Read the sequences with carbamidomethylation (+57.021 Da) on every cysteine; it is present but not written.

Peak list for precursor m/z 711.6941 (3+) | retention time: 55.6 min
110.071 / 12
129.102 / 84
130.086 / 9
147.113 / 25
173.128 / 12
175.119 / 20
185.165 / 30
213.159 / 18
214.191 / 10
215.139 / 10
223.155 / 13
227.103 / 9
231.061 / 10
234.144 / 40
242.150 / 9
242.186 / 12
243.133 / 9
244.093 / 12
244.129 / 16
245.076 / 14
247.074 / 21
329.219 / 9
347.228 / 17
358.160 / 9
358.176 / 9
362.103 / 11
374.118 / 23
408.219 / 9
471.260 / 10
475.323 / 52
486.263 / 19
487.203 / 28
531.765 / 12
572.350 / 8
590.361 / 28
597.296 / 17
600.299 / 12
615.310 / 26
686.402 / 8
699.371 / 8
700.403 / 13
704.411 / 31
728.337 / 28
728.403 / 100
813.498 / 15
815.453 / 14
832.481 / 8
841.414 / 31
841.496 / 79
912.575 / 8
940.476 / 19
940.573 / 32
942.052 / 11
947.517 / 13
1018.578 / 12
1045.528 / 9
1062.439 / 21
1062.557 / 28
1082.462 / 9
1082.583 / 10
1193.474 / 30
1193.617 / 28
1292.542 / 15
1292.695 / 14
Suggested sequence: KLEDEILVMDDQNN(+0.98)KLSK
Confidence in the match: leaning, 75%
Next best: KLEDEILVMDDQN(+0.98)NKLSK (doubtful, 15%); KLEDEILVMDDQ(+0.98)NNKLSK (doubtful, 10%)
Species: Homo sapiens
Precursor neutral mass: 2132.060 Da
Matched peaks for the leading candidate:
129.102  y1-H2O+
475.323  y4+
234.144  y2+
590.361  y5+
487.203  int(LEDE)
615.310  b5+
147.113  y1+
374.118  int(EDE)
486.263  b4+
597.296  b5-H2O+
347.228  y3+
531.765  y9++
242.186  b2+
362.103  int(MDD)
214.191  a2+
408.219  y7-NH3++
130.086  y1-NH3+
358.160  int(LED)
329.219  y3-H2O+
572.350  y5-H2O+

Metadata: The analysed material came from Homo sapiens. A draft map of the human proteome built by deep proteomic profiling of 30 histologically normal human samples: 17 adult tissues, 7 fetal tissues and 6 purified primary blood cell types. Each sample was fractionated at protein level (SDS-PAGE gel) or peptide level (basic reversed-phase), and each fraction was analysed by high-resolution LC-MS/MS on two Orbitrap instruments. Sample details: clinical group: histologically normal; time: adult; material: colon; extract: SDS-PAGE gel protein fractionation; method: gel fractionation, LTQ Orbitrap Elite; fraction: 05. Peptides were produced with trypsin as the protease. How were the ions fragmented? By HCD.